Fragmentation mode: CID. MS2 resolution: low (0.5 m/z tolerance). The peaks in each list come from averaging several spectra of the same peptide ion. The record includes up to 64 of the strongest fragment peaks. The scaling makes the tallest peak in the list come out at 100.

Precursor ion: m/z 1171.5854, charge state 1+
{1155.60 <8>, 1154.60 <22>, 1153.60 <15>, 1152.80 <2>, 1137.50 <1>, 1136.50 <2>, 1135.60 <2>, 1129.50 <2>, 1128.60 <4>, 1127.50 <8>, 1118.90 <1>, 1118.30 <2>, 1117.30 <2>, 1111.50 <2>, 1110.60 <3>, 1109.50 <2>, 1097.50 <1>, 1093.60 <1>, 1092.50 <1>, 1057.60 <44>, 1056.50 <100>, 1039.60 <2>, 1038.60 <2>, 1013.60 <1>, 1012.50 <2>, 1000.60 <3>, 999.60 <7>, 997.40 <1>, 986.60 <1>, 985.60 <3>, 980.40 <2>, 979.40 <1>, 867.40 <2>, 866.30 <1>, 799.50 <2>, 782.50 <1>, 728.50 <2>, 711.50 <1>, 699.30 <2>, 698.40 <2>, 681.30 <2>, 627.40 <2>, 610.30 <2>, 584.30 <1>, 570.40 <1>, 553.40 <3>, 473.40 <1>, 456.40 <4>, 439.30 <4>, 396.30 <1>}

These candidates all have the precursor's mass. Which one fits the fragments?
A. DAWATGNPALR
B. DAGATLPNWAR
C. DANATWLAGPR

A, which is DAWATGNPALR. Counting the matched b and y ions gives 8 for A, 3 for B and 5 for C.

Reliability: high
Ion assignments:
985.60	y9
986.60	y9 M+1
1056.50	y10
1057.60	y10 M+1
1153.60	prec-18
1154.60	prec-17